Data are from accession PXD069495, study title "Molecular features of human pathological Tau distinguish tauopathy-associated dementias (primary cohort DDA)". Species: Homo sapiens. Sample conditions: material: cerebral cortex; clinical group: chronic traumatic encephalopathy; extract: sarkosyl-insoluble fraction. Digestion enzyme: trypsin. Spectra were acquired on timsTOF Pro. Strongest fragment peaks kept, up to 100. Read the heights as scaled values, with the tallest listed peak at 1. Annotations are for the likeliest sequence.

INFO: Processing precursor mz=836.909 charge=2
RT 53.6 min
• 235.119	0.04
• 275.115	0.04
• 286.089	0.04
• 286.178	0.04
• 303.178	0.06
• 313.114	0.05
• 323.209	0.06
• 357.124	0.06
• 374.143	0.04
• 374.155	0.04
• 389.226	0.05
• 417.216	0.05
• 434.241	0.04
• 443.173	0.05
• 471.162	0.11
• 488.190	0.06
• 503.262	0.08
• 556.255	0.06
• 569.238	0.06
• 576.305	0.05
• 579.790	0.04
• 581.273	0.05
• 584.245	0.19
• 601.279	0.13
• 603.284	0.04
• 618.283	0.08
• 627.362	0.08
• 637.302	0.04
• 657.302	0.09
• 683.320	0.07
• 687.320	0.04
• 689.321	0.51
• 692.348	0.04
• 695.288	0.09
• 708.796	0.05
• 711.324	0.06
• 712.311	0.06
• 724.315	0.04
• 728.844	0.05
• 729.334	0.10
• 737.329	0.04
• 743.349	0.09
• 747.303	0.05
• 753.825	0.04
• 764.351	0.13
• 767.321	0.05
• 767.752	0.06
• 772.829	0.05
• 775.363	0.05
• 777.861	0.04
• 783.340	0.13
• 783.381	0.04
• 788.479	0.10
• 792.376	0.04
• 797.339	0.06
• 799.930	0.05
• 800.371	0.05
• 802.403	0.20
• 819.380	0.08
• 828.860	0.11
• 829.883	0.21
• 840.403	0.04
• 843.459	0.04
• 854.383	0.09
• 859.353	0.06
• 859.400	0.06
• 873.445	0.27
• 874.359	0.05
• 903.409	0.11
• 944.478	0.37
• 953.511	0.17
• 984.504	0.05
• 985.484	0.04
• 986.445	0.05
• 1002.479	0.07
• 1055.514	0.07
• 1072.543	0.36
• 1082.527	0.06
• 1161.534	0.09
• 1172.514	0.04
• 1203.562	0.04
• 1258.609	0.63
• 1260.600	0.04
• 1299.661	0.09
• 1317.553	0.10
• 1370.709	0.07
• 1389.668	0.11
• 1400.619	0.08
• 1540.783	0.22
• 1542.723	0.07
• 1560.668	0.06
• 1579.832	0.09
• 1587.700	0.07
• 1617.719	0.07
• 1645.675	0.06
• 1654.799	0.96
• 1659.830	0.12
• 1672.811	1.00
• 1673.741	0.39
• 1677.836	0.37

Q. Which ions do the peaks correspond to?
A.
303.178  y2
503.262  y4
618.283  y5
689.321  y6
802.403  y7
873.445  y8
944.478  y9
1072.543  y10
1299.661  y12
1370.709  y13
374.155  b3
488.190  b4
601.279  b5
729.334  b6
800.371  b7
984.504  b9
1055.514  b10
764.351  y14-NH3^2
286.089  b2-NH3
357.124  b3-NH3
471.162  b4-NH3
584.245  b5-NH3
711.324  b6-H2O
712.311  b6-NH3
783.340  b7-NH3
854.383  b8-NH3
275.115  a2
1672.811  parent

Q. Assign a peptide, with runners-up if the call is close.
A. QC(+71.04)ANLQAAIADAEQR (prob. 0.99)

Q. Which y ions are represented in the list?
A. y2, y4, y5, y6, y7, y8, y9, y10, y12 and y13.

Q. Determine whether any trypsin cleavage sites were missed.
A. There are none.

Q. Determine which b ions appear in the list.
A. b3, b4, b5, b6, b7, b9 and b10.